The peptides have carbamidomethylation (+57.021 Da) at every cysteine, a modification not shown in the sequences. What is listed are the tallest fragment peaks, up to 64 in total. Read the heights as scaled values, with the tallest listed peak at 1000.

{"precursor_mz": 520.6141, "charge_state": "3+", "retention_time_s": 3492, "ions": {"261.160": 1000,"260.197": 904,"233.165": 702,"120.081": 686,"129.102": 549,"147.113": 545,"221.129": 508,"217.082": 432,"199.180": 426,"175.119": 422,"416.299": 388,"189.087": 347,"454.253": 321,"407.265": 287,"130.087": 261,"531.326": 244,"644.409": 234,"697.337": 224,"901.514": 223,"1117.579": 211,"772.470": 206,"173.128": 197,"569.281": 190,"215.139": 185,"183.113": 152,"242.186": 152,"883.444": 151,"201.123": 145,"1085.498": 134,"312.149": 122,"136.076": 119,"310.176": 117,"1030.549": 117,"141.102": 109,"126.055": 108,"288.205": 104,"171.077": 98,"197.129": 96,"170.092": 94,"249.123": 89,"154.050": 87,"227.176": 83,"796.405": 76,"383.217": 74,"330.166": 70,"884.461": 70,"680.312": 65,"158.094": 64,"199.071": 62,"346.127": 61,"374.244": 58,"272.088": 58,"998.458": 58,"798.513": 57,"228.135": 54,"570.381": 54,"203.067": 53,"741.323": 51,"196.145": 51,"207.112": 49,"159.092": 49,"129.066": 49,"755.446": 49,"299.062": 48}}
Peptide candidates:
#1 ISELSEEQIDKLR (99%)
Formula: C66H114N18O25 | Calculated monoisotopic mass: 1558.8203 Da | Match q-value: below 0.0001 | Protein: Small ribosomal subunit protein uS13 (rpsM, B4F1K6) | Position in protein: 45-57 | Residues whose order the peaks leave open: I1-S2
Annotated peaks: 158.094 = y1-NH3, 173.128 = a2, 175.119 = y1, 183.113 = b2-H2O, 201.123 = b2, 288.205 = y2, 330.166 = b3, 346.127 = int(SEE), 416.299 = y3, 531.326 = y4, 644.409 = y5, 755.446 = y6-NH3, 772.470 = y6, 901.514 = y7, 1030.549 = y8, 1117.579 = y9

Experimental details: The study covers Candida albicans and Proteus mirabilis HI4320. Experimental condition: strain: HI4320; medium: KBM cell culture medium; treatment: none (unconditioned medium); time: 5 h. Protease: trypsin. Run on Q Exactive HF.